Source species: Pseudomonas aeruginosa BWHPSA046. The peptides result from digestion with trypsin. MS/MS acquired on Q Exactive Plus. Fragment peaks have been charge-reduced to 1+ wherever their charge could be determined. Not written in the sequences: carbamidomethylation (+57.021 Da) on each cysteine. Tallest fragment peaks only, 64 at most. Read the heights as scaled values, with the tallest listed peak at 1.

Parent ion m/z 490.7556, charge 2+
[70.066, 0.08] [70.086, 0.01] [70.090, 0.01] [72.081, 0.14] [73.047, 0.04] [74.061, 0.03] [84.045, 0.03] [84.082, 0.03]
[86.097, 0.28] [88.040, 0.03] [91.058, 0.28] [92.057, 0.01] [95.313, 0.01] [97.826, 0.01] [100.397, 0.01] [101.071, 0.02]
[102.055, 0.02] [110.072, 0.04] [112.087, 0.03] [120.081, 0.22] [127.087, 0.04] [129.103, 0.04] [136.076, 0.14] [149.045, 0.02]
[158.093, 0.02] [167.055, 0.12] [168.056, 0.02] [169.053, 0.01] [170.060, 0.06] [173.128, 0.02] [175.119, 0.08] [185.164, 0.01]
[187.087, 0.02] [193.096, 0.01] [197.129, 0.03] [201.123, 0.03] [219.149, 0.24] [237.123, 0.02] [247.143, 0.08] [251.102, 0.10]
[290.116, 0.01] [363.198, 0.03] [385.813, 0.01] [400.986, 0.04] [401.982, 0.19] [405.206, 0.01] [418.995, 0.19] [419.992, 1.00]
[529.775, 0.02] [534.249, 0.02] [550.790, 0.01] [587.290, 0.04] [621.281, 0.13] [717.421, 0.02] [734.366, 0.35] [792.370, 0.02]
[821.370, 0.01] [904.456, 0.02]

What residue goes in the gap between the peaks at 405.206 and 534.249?
Taking the difference yields 129.043, in agreement with glutamate (E), residue mass 129.043.

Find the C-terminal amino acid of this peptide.
R = arginine.

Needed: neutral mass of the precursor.
First m/z − 1.00728, then × 2: 979.497 Da.

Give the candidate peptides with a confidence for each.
{"FVLSETER": "99%"}

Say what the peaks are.
175.119 -> y1, 405.206 -> y3, 534.249 -> y4, 621.281 -> y5, 734.366 -> y6, 247.143 -> b2, 158.093 -> y1-NH3, 219.149 -> a2, 72.081 -> imm. V, 74.061 -> imm. T, 84.045 -> imm. E-H2O, 86.097 -> imm. L/I, 102.055 -> imm. E, 112.087 -> imm. R-NH3, 120.081 -> imm. F

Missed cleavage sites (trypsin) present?
There are none.

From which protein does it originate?
NADH-quinone oxidoreductase subunit E (nuoE, Q9I0J8), residues 12 to 19.